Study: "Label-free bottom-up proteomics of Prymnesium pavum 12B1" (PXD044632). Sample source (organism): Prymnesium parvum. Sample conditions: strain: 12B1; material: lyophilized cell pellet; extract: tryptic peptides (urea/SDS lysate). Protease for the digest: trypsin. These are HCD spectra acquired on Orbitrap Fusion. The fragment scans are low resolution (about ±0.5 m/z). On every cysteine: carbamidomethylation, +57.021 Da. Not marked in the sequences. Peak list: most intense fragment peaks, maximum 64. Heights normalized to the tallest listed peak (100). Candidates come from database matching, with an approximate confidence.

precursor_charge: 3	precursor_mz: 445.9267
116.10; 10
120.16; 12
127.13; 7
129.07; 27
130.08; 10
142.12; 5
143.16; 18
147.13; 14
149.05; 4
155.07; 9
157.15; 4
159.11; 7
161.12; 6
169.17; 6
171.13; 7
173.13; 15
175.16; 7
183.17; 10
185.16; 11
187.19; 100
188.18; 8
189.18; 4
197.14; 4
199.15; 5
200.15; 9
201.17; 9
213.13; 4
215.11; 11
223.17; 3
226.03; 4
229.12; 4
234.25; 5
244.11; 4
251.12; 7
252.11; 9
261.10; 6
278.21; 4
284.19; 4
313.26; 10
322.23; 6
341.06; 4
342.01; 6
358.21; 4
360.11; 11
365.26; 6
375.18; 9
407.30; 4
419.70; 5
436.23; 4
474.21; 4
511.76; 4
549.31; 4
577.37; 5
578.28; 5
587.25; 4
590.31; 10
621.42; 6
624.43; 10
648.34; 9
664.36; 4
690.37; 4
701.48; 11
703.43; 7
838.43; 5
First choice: TIVALHNLVNNK
Posterior probability: 99%
Could also be: none close
PTMs: none
Chemical formula: C59H102N18O17
Monoisotopic mass: 1334.7670 Da
Matched intensity: 37%
Bonds covered: 8 of 11
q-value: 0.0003
Residues the ladder does not order: T1-I2, A4-L5, N7-L8
Annotation:
| m/z | ion |
|---|---|
| 129.07 | y_1-H2O |
| 147.13 | y_1 |
| 187.19 | a_2 |
| 197.14 | b_2-H2O |
| 215.11 | b_2 |
| 261.10 | y_2 |
| 358.21 | y_3-NH3 |
| 375.18 | y_3 |
| 419.70 | y_7++ |
| 474.21 | y_4 |
| 511.76 | y_9++ |
| 701.48 | y_6 |
| 838.43 | y_7 |